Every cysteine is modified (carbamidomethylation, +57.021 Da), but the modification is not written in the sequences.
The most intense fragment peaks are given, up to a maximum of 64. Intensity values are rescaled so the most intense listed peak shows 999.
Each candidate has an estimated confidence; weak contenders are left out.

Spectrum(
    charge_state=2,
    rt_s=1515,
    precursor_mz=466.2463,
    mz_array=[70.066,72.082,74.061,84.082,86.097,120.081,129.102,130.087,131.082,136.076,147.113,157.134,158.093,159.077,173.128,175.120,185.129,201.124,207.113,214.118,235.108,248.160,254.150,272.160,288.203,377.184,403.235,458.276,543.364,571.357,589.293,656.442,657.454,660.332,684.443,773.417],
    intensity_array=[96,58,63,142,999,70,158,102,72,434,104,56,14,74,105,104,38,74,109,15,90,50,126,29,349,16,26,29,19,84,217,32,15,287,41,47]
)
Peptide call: ASLAGEDLR (secure)
Modified residues: none | Calculated mass: 930.4771 Da | Precursor error: +1.1 ppm | Intensity explained: 60% | Bond coverage: 6 of 8 | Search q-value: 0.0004
Ion assignments: 86.10 -> imm(L/I) | 288.20 -> y2 | 660.33 -> y6 | 589.29 -> y5 | 254.15 -> b3-H2O | 173.13 -> internal-SL-CO | 175.12 -> y1 | 159.08 -> b2 | 201.12 -> internal-SL | 131.08 -> a2 | 157.13 -> internal-LA-CO | 773.42 -> y7 | 185.13 -> internal-LA | 272.16 -> b3 | 403.24 -> y3 | 158.09 -> y1-NH3

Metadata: Species: Leishmania mexicana MHOM/GT/2001/U1103. Sample details: run type: fraction series; time: promastigote stage; material: deflagellated cell bodies; extract: detergent-soluble (1% octylglucoside supernatant); fraction: gel slice 3. The proteins had been digested by trypsin. Source instrument: Q Exactive.